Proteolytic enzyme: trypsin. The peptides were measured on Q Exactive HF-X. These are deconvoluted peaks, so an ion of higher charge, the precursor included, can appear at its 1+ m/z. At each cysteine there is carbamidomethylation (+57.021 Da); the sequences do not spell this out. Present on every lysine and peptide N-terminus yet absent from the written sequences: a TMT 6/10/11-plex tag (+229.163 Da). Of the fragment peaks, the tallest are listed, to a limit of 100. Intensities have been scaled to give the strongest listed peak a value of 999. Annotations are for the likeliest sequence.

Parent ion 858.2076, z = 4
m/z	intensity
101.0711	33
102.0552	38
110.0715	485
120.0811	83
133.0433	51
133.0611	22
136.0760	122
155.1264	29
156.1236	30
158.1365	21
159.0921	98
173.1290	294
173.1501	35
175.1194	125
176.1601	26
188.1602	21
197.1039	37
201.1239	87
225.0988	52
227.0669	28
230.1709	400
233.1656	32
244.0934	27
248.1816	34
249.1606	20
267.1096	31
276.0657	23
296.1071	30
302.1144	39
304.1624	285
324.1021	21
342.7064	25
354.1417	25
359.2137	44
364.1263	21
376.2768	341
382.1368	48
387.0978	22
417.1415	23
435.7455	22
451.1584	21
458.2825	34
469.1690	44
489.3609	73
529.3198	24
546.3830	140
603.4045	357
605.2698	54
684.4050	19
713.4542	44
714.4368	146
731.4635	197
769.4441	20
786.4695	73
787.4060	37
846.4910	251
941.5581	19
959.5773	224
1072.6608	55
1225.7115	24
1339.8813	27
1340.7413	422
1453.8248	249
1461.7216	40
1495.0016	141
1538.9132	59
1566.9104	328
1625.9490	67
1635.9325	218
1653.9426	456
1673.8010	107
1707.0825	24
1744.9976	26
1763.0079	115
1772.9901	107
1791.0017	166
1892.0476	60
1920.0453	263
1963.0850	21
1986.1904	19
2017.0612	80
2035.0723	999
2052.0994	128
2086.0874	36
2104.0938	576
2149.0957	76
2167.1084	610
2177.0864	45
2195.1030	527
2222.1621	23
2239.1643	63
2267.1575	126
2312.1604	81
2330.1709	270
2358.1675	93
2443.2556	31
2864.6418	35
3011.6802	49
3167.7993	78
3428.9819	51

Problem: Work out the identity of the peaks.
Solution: Q immonium = 101.0711; E immonium = 102.0552; H immonium = 110.0715; C(cam) immonium = 133.0433; Y immonium = 136.0760; int(LS-CO) = 173.1290; int(SH-CO) = 197.1039; int(LS) = 201.1239; int(SH) = 225.0988; cleaved tag = 230.1709; int(QD) = 244.0934; int(HE) = 267.1096; int(DC) = 276.0657; int(CY-CO) = 296.1071; int(CY) = 324.1021; int(SHE) = 354.1417; b1 = 359.2137; int(HED-H2O) = 364.1263; y1 = 376.2768; int(HED) = 382.1368; b2 = 458.2825; int(SHED) = 469.1690; y2 = 489.3609; b3 = 529.3198; y3 = 546.3830; y4 = 603.4045; y5-NH3 = 714.4368; y5 = 731.4635; b5-NH3 = 769.4441; b5 = 786.4695; y6 = 846.4910; y7-H2O = 941.5581; y7 = 959.5773; y8 = 1072.6608; b9 = 1225.7115; b10 = 1340.7413; b11 = 1453.8248; a12 = 1538.9132; b12 = 1566.9104; a13 = 1625.9490; b13-H2O = 1635.9325; b13 = 1653.9426; a14 = 1763.0079; b14-H2O = 1772.9901; b14 = 1791.0017; a15 = 1892.0476; b15 = 1920.0453; b16-H2O = 2017.0612; b16 = 2035.0723; a17 = 2167.1084; b17-H2O = 2177.0864; b17 = 2195.1030; a18 = 2330.1709; b18 = 2358.1675

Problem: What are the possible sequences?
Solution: {"EVATRPLTQDLLSHEDCYILDQGGLK": 0.99}